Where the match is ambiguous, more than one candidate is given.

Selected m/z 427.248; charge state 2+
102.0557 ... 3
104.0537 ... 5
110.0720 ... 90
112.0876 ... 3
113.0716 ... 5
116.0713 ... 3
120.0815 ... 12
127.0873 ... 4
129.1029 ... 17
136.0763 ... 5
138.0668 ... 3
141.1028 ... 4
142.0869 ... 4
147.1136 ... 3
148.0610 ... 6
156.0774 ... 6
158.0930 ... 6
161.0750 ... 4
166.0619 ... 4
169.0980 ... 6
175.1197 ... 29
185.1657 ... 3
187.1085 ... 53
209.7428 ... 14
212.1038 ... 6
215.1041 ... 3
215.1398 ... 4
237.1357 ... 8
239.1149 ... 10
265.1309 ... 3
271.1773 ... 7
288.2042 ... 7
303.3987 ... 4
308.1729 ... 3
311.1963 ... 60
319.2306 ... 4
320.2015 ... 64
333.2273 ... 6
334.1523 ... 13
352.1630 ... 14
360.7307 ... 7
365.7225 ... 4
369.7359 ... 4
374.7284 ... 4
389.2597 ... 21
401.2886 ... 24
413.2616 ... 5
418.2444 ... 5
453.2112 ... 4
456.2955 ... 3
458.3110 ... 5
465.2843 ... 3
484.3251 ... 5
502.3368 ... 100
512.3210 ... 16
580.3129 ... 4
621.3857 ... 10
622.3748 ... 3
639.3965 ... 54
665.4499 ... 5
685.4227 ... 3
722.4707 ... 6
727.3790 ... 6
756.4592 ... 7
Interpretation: DVHTLLR
ID confidence: 99%
Mods: none | Monoisotopic mass: 852.4818 Da | Cleavages seen: 6 of 6 | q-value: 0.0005 | Precursor neutral mass: 852.481 Da | Order taken from the database: none
Peak assignments:
102.0557 ... 3 ?
104.0537 ... 5 ?
110.0720 ... 90 Imm-H
112.0876 ... 3 Imm-R-NH3
113.0716 ... 5 ?
116.0713 ... 3 ?
120.0815 ... 12 ?
127.0873 ... 4 ?
129.1029 ... 17 ?
136.0763 ... 5 ?
138.0668 ... 3 ?
141.1028 ... 4 ?
142.0869 ... 4 ?
147.1136 ... 3 ?
148.0610 ... 6 ?
156.0774 ... 6 ?
158.0930 ... 6 y1-NH3
161.0750 ... 4 ?
166.0619 ... 4 ?
169.0980 ... 6 ?
175.1197 ... 29 y1
185.1657 ... 3 ?
187.1085 ... 53 a2
209.7428 ... 14 ?
212.1038 ... 6 ?
215.1041 ... 3 b2
215.1398 ... 4 int(TL)
237.1357 ... 8 int(VH)
239.1149 ... 10 int(HT)
265.1309 ... 3 ?
271.1773 ... 7 y2-NH3
288.2042 ... 7 y2
303.3987 ... 4 ?
308.1729 ... 3 ?
311.1963 ... 60 y5-H2O(2+)
319.2306 ... 4 ?
320.2015 ... 64 y5(2+)
333.2273 ... 6 ?
334.1523 ... 13 b3-H2O
352.1630 ... 14 b3
360.7307 ... 7 y6-H2O(2+)
365.7225 ... 4 ?
369.7359 ... 4 y6(2+)
374.7284 ... 4 ?
389.2597 ... 21 ?
401.2886 ... 24 y3
413.2616 ... 5 ?
418.2444 ... 5 parent-H2O(2+)
453.2112 ... 4 b4
456.2955 ... 3 ?
458.3110 ... 5 ?
465.2843 ... 3 int(HTLL)
484.3251 ... 5 y4-H2O
502.3368 ... 100 y4
512.3210 ... 16 ?
580.3129 ... 4 ?
621.3857 ... 10 y5-H2O
622.3748 ... 3 y5-NH3
639.3965 ... 54 y5
665.4499 ... 5 ?
685.4227 ... 3 ?
722.4707 ... 6 ?
727.3790 ... 6 ?
756.4592 ... 7 ?

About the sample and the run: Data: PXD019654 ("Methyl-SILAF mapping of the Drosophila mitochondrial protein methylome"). The sample was taken from Drosophila melanogaster. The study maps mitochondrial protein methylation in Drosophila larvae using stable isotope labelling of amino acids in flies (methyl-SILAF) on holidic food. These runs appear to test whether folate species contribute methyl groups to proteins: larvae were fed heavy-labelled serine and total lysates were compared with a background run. Digest: trypsin. Frag. method: HCD.